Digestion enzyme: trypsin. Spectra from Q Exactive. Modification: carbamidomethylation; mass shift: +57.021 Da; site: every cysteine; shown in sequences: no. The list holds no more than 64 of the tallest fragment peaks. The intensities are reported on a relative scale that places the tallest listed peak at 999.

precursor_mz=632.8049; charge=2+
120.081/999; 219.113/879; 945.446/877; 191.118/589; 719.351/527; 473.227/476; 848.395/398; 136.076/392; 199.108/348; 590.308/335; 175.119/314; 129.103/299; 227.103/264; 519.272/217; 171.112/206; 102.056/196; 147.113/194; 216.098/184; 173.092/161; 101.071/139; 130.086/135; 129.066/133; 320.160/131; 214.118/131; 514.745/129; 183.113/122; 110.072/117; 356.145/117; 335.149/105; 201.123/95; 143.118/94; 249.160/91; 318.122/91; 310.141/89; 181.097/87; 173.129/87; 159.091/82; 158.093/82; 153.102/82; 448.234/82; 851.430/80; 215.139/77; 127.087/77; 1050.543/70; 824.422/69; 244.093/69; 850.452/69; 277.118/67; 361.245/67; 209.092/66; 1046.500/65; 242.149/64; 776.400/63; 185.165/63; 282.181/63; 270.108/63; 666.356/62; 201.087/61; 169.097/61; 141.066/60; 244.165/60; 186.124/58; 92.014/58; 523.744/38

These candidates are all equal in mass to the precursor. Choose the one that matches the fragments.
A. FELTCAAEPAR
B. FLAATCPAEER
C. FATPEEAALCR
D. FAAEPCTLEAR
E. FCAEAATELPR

It's C: FATPEEAALCR.

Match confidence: 99%
Fragment assignments:
- 102.056: E immonium
- 120.081: F immonium
- 158.093: y(1)-NH3
- 171.112: TP-CO internal
- 173.092: AT internal
- 175.119: y(1)
- 181.097: TP-H2O internal
- 191.118: a(2)
- 199.108: TP internal
- 201.087: EA internal
- 209.092: PE-H2O internal
- 219.113: b(2)
- 227.103: PE internal
- 318.122: y(2)-NH3
- 320.160: b(3)
- 335.149: y(2)
- 356.145: PEE internal
- 448.234: y(3)
- 473.227: y(8)++
- 514.745: y(9)-H2O++
- 519.272: y(4)
- 590.308: y(5)
- 719.351: y(6)
- 848.395: y(7)
- 945.446: y(8)
- 1046.500: y(9)